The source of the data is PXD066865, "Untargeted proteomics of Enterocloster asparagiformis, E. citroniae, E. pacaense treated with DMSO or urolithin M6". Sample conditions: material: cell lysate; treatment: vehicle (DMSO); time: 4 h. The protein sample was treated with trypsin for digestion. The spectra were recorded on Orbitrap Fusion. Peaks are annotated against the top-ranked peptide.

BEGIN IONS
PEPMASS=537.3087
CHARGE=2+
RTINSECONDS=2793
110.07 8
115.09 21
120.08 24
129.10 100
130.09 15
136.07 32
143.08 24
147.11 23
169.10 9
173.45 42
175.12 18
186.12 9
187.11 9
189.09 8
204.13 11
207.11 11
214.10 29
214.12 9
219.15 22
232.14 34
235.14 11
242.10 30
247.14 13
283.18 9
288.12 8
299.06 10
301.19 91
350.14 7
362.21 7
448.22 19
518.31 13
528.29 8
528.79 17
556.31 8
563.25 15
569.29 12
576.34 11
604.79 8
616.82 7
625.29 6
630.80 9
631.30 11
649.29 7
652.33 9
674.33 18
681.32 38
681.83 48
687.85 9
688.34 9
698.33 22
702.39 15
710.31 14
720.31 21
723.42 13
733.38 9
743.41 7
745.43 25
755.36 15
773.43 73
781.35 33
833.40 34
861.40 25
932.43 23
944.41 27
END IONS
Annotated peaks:
147.11	y1
204.13	y2
301.19	y3
556.31	y6
518.31	b4
702.39	b6
773.43	b7
129.10	y1-H2O
130.09	y1-NH3
186.12	y2-H2O
187.11	y2-NH3
283.18	y3-H2O
745.43	a7
528.79	precursor-NH3^2
136.07	imm(Y)
Best candidate: RYVVPSAPGK (near certain)
Elemental formula: C49H80N14O13; Mass error: -0.1 ppm; Matched intensity: 35%; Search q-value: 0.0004